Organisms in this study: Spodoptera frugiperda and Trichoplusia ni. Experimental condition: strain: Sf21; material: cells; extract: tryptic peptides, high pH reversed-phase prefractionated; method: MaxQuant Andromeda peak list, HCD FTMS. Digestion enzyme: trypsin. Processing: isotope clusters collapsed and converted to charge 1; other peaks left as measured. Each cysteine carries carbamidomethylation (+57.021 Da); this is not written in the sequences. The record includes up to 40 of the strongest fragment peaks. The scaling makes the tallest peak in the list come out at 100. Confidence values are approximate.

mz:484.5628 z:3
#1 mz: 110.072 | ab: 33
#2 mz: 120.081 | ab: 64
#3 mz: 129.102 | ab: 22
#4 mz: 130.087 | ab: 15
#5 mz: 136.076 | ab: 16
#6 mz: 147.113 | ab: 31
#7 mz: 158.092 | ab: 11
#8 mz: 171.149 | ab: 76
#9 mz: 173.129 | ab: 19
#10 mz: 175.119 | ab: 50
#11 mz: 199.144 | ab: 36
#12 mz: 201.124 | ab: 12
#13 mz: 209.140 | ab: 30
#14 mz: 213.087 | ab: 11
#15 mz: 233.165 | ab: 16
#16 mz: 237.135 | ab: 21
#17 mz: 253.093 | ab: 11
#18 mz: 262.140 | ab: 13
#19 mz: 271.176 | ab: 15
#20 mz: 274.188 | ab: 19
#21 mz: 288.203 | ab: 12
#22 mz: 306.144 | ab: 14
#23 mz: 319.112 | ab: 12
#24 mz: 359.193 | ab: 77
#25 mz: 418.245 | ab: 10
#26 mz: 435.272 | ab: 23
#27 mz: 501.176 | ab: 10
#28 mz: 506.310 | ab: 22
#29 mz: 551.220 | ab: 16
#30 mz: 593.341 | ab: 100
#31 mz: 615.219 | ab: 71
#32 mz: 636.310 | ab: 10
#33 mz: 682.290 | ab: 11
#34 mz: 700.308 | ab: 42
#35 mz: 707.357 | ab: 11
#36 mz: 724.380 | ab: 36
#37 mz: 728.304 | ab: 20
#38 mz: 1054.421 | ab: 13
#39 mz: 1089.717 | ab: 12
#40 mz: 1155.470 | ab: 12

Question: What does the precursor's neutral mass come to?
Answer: M = (m/z − 1.00728) × 3 = 1450.667 Da.

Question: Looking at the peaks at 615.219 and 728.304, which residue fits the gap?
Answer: With a residue mass of 113.084, leucine or isoleucine (L/I) matches the gap of 113.085.

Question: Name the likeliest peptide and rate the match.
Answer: TM[Oxidation]DHNIMSAFLR
Match confidence: 99%

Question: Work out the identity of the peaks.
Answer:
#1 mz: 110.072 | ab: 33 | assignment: Imm-H
#2 mz: 120.081 | ab: 64 | assignment: Imm-F
#3 mz: 129.102 | ab: 22 | assignment: n/a
#4 mz: 130.087 | ab: 15 | assignment: n/a
#5 mz: 136.076 | ab: 16 | assignment: n/a
#6 mz: 147.113 | ab: 31 | assignment: n/a
#7 mz: 158.092 | ab: 11 | assignment: y1-17
#8 mz: 171.149 | ab: 76 | assignment: n/a
#9 mz: 173.129 | ab: 19 | assignment: n/a
#10 mz: 175.119 | ab: 50 | assignment: y1
#11 mz: 199.144 | ab: 36 | assignment: n/a
#12 mz: 201.124 | ab: 12 | assignment: n/a
#13 mz: 209.140 | ab: 30 | assignment: n/a
#14 mz: 213.087 | ab: 11 | assignment: n/a
#15 mz: 233.165 | ab: 16 | assignment: n/a
#16 mz: 237.135 | ab: 21 | assignment: n/a
#17 mz: 253.093 | ab: 11 | assignment: DH internal
#18 mz: 262.140 | ab: 13 | assignment: n/a
#19 mz: 271.176 | ab: 15 | assignment: y2-17
#20 mz: 274.188 | ab: 19 | assignment: n/a
#21 mz: 288.203 | ab: 12 | assignment: y2
#22 mz: 306.144 | ab: 14 | assignment: SAF internal
#23 mz: 319.112 | ab: 12 | assignment: n/a
#24 mz: 359.193 | ab: 77 | assignment: n/a
#25 mz: 418.245 | ab: 10 | assignment: y3-17
#26 mz: 435.272 | ab: 23 | assignment: y3
#27 mz: 501.176 | ab: 10 | assignment: b4
#28 mz: 506.310 | ab: 22 | assignment: y4
#29 mz: 551.220 | ab: 16 | assignment: b5-64
#30 mz: 593.341 | ab: 100 | assignment: y5
#31 mz: 615.219 | ab: 71 | assignment: b5
#32 mz: 636.310 | ab: 10 | assignment: n/a
#33 mz: 682.290 | ab: 11 | assignment: n/a
#34 mz: 700.308 | ab: 42 | assignment: a6
#35 mz: 707.357 | ab: 11 | assignment: y6-17
#36 mz: 724.380 | ab: 36 | assignment: y6
#37 mz: 728.304 | ab: 20 | assignment: b6
#38 mz: 1054.421 | ab: 13 | assignment: n/a
#39 mz: 1089.717 | ab: 12 | assignment: n/a
#40 mz: 1155.470 | ab: 12 | assignment: n/a